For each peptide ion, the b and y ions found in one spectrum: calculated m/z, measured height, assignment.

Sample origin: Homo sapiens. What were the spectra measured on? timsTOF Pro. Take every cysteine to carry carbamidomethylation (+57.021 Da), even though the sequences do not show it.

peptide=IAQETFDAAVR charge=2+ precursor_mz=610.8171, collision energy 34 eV
313.187 93 b_3
345.224 38 y_3
416.262 76 y_4
531.289 100 y_5
543.277 56 b_5
678.357 78 y_6
779.405 68 y_7
908.447 65 y_8
1036.506 29 y_9
1107.543 79 y_10

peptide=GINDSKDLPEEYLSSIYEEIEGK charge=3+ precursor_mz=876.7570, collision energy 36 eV
285.156 51 b_3
288.155 66 y_5 2+
422.214 36 b_8 2+
487.215 14 b_5
575.304 46 y_5
599.783 76 b_11 2+
615.310 37 b_6
681.315 66 b_12 2+
704.346 61 y_6
715.856 72 y_12 2+
730.337 36 b_7
737.857 45 b_13 2+
781.373 69 b_14 2+
843.421 42 b_8
867.409 100 y_7
893.425 66 y_15 2+
980.494 61 y_8
1067.526 34 y_9
1069.516 15 b_10
1154.558 36 y_10
1172.558 23 y_20 2+
1198.559 31 b_11
1229.579 55 y_21 2+
1361.622 33 b_12
1430.705 43 y_12
1474.706 14 b_13

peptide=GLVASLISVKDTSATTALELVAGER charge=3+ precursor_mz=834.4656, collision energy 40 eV
270.181 44 b_3
361.183 42 y_3
428.250 42 b_5
432.220 60 y_4
531.289 27 y_5
644.373 78 y_6
772.930 54 b_16 2+
773.415 100 y_7
886.499 78 y_8
924.489 46 y_18 2+
957.536 46 y_9
1037.573 83 y_20 2+
1058.584 54 y_10
1159.632 37 y_11